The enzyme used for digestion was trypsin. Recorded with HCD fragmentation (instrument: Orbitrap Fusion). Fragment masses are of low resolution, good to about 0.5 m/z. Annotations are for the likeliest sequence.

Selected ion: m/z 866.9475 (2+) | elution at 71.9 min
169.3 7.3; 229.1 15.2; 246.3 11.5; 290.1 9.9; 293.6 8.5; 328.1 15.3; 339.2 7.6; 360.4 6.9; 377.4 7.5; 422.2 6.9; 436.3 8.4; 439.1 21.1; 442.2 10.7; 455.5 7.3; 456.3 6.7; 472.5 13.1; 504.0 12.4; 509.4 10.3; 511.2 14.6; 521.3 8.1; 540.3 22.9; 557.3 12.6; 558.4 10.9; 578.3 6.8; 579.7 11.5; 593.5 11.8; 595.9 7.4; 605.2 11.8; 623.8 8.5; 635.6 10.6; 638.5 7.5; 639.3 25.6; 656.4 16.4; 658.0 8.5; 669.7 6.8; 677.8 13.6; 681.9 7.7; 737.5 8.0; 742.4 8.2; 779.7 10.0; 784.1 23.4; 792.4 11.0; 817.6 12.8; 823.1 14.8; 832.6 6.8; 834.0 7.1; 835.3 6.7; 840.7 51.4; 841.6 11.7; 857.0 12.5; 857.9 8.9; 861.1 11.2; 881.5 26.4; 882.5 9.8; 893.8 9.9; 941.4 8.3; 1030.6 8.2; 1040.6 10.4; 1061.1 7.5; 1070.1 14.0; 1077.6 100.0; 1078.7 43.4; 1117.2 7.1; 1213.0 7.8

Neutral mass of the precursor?
1731.880 Da, found by subtracting 1.00728 from the m/z and multiplying the difference by 2.

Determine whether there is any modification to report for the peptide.
Negative.

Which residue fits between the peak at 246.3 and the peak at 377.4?
Spacing 131.1 -> methionine (M), residue mass 131.0.

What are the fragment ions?
246.3  y2 +AR
377.4  y3 +M
881.5  y7
1077.6  y9 +PV
817.6  y14++
557.3  b5
656.4  b6 +V
540.3  b5-NH3
638.5  b6-H2O
639.3  b6-NH3
882.5  y7 isotope
1078.7  y9 isotope

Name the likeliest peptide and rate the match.
VTQNNVPVPMYIMAR (near certain, 98%)

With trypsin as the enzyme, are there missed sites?
Count: 0.

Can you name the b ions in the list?
b5 and b6.

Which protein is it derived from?
Bicarbonate-binding protein (BK022_01330, A0A1S1PAA2), residues 119 to 133; number of other genes with the same peptide: 2.